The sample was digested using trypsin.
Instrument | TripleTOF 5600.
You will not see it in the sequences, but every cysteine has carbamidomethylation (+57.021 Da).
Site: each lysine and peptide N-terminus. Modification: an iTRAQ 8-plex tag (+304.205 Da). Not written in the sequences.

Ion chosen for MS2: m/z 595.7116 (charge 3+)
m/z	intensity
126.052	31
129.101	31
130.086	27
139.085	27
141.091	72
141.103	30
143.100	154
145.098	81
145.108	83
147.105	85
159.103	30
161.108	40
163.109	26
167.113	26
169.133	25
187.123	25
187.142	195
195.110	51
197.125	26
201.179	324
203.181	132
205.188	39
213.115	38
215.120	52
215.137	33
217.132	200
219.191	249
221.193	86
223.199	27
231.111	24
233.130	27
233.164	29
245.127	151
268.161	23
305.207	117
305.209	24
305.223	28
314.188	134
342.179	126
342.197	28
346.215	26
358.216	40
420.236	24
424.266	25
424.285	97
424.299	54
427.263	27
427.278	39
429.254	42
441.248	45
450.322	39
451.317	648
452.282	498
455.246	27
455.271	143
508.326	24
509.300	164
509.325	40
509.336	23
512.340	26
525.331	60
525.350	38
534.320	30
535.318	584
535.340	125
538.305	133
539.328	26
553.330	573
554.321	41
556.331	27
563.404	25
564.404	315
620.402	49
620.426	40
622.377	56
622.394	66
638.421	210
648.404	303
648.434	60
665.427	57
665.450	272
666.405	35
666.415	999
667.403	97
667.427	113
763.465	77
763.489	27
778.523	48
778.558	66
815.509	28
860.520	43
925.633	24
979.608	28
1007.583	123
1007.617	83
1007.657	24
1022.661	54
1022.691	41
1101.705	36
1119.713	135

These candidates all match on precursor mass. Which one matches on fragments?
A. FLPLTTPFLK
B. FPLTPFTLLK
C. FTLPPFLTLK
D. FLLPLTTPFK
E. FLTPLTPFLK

C, peptide FTLPPFLTLK.

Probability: 99%
Fragment assignments:
187.142 internal TL-CO
215.137 internal TL
217.132 internal PF-CO
245.127 internal PF
342.179 internal PPF
358.216 internal PFL
424.285 a1
451.317 y1
452.282 b1
525.331 a2
535.318 b2-H2O
553.330 b2
564.404 y2
638.421 a3
648.404 b3-H2O
648.434 y3-NH3
665.450 y3
666.415 b3
667.427 y9++
763.465 b4
778.523 y4
860.520 b5
1007.583 b6
1022.661 y6
1101.705 y7-H2O
1119.713 y7